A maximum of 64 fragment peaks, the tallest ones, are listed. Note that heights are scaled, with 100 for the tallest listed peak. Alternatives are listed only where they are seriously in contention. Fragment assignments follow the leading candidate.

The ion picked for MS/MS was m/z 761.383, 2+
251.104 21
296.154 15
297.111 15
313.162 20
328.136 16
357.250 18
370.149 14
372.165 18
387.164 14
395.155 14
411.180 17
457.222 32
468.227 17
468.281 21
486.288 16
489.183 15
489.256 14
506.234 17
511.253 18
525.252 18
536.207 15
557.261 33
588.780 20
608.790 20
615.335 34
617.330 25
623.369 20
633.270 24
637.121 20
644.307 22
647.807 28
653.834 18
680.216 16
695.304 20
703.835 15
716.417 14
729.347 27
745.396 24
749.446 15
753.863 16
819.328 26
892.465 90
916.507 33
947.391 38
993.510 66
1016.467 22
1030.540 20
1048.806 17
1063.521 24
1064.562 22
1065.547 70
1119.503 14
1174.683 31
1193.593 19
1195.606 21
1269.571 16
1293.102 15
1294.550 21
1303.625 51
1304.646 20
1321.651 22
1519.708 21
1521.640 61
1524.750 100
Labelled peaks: y3 = 357.25, y4-H2O = 468.28, y4 = 486.29, b5-H2O = 511.25, y10-NH3++ = 588.78, y5 = 617.33, y6 = 745.40, y7 = 892.47, y8 = 993.51, y9 = 1064.56, y10 = 1193.59, y11-H2O = 1303.63, y11 = 1321.65
Assignment: TVQEATFQMELPK, probability 99%
Modifications: none; Calculated monoisotopic mass: 1520.7545 Da; Explained intensity: 26%; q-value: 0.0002; From protein: Inter-alpha-trypsin inhibitor heavy chain H4 (ITIH4, Q14624); Location: 63-75; Taxon: Homo sapiens; Precursor neutral mass: 1520.751 Da; Order not fixed by the main ion series: T1-V2, L11-K13

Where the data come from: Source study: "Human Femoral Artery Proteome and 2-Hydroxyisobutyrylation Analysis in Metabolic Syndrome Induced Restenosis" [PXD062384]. Organism: Homo sapiens. The protease used was trypsin. Measurements were performed with timsTOF Pro as the instrument. Where isotope peaks gave a fragment's charge, it was converted to its singly charged m/z.